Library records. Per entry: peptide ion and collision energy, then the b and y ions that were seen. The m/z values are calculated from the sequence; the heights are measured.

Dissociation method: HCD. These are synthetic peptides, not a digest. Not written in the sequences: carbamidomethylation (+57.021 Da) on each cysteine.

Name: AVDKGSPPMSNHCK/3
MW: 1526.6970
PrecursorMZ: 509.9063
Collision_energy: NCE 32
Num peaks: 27
147.113 6 y(1)
171.113 35 b(2)
279.626 2 y(4)^2+
286.140 8 b(3)
307.143 32 y(2)
323.142 13 y(5)^2+
328.174 63 b(7)^2+
376.701 14 b(8)^2+
437.189 18 y(7)^2+
444.202 25 y(3)
471.256 4 b(5)
485.715 75 y(8)^2+
529.231 3 y(9)^2+
557.742 12 y(10)^2+
558.288 100 b(6)
621.790 17 y(11)^2+
645.277 94 y(5)
655.341 41 b(7)
679.303 38 y(12)^2+
728.837 7 y(13)^2+
776.318 61 y(6)
873.371 77 y(7)
883.434 4 b(9)
970.423 37 y(8)
1057.455 4 y(9)
1084.509 2 b(11)
1114.477 13 y(10)

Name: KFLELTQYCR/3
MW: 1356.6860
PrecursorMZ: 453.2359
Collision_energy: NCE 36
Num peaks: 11
175.119 44 y(1)
249.610 1 y(3)^2+
276.171 6 b(2)
335.150 45 y(2)
389.255 15 b(3)
498.213 100 y(3)
518.297 29 b(4)
626.271 52 y(4)
631.381 15 b(5)
727.319 16 y(5)
732.429 3 b(6)

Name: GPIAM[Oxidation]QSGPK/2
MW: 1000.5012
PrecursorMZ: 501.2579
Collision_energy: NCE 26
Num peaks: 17
155.081 46 b(2)
244.166 4 y(2)
268.166 24 b(3)
301.187 7 y(3)
339.203 11 b(4)
367.679 2 y(7)^2+
388.219 6 y(4)
424.221 6 y(8)^2+
472.747 23 y(9)^2+
486.238 4 b(5)
516.278 11 y(5)
614.297 2 b(6)
663.313 32 y(6)
701.329 2 b(7)
734.350 100 y(7)
758.350 2 b(8)
847.434 29 y(8)

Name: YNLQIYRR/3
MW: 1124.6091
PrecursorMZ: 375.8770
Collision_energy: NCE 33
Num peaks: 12
166.114 2 y(2)^2+
175.119 78 y(1)
247.645 3 y(3)^2+
278.114 7 b(2)
304.187 14 y(4)^2+
331.220 3 y(2)
368.217 27 y(5)^2+
424.759 67 y(6)^2+
481.780 100 y(7)^2+
494.283 12 y(3)
607.367 12 y(4)
735.426 10 y(5)

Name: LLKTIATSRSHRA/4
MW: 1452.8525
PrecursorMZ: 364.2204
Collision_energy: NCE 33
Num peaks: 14
227.175 3 b(2)
246.156 3 y(2)
313.678 1 y(5)^2+
355.270 2 b(3)
357.194 13 y(6)^2+
383.215 3 y(3)
407.718 63 y(7)^2+
409.902 3 y(11)^3+
443.236 65 y(8)^2+
456.318 7 b(4)
470.247 9 y(4)
499.778 34 y(9)^2+
550.302 100 y(10)^2+
614.349 20 y(11)^2+

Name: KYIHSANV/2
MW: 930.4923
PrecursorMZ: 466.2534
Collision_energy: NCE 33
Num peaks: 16
118.086 67 y(1)
232.129 95 y(2)
271.658 43 b(4)^2+
292.166 24 b(2)
315.174 60 b(5)^2+
350.692 43 b(6)^2+
390.198 40 y(4)
405.250 40 b(3)
407.714 50 b(7)^2+
527.257 60 y(5)
542.309 100 b(4)
629.341 24 b(5)
640.341 19 y(6)
700.378 67 b(6)
803.405 36 y(7)
814.421 62 b(7)

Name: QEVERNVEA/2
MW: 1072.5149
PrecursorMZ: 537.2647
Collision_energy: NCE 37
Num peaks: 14
219.098 6 y(2)
258.108 19 b(2)
357.177 4 b(3)
378.685 2 b(6)^2+
428.220 1 b(7)^2+
492.741 28 b(8)^2+
588.310 27 y(5)
642.321 5 b(5)
717.353 48 y(6)
756.363 16 b(6)
816.421 100 y(7)
855.432 5 b(7)
945.464 23 y(8)
984.474 2 b(8)

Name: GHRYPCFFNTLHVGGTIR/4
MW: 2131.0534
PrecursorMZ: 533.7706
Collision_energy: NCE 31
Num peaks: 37
175.119 13 y(1)
176.098 3 b(3)^2+
195.088 14 b(2)
257.630 4 b(4)^2+
306.156 5 b(5)^2+
351.189 11 b(3)
370.214 31 y(7)^2+
386.171 19 b(6)^2+
426.756 3 y(8)^2+
446.272 7 y(4)
459.706 13 b(7)^2+
477.280 3 y(9)^2+
503.294 100 y(5)
510.907 9 b(12)^3+
514.252 12 b(4)
533.240 15 b(8)^2+
540.277 3 y(14)^3+
543.930 2 b(13)^3+
590.261 24 b(9)^2+
602.362 72 y(6)
607.836 23 y(11)^2+
611.305 1 b(5)
640.785 34 b(10)^2+
646.665 14 y(16)^3+
681.370 11 y(12)^2+
697.327 16 b(11)^2+
739.421 37 y(7)
761.385 3 y(13)^2+
765.857 4 b(12)^2+
771.336 6 b(6)
809.912 1 y(14)^2+
852.505 5 y(8)
918.404 6 b(7)
953.553 3 y(9)
1065.472 1 b(8)
1067.596 1 y(10)
1214.664 3 y(11)

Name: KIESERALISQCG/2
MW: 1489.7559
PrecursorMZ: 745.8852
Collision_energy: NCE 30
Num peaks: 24
236.070 100 y(2)
242.186 10 b(2)
364.129 11 y(3)
371.229 7 b(3)
451.161 23 y(4)
464.267 11 b(8)^2+
520.809 12 b(9)^2+
564.245 5 y(5)
564.325 9 b(10)^2+
587.304 3 b(5)
628.354 25 b(11)^2+
677.329 2 y(6)
708.369 15 b(12)^2+
743.405 7 b(6)
814.442 5 b(7)
904.467 5 y(8)
927.526 24 b(8)
1033.510 4 y(9)
1040.610 51 b(9)
1120.542 15 y(10)
1127.642 15 b(10)
1249.584 39 y(11)
1255.700 19 b(11)
1362.668 9 y(12)

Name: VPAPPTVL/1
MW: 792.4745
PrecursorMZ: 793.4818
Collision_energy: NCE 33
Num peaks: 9
197.128 4 b(2)
268.166 3 b(3)
365.218 8 b(4)
429.271 7 y(4)
526.324 100 y(5)
563.319 5 b(6)
597.361 3 y(6)
662.387 6 b(7)
694.413 4 y(7)

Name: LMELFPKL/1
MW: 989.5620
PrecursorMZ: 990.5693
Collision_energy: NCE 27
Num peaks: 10
245.132 11 b(2)
260.197 12 y(2)
357.250 100 y(3)
374.174 35 b(3)
487.258 30 b(4)
504.318 27 y(4)
617.402 8 y(5)
634.327 15 b(5)
746.445 6 y(6)
877.485 5 y(7)

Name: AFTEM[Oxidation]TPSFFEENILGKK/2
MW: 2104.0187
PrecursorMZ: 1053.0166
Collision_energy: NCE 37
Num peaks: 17
147.113 35 y(1)
219.113 91 b(2)
275.208 25 y(2)
320.160 44 b(3)
332.229 78 y(3)
445.313 62 y(4)
449.203 10 b(4)
558.397 26 y(5)
672.440 48 y(6)
704.877 10 y(12)^2+
801.483 26 y(7)
930.525 36 y(8)
1077.594 39 y(9)
1224.662 19 y(10)
1311.694 20 y(11)
1408.747 100 y(12)
1509.795 18 y(13)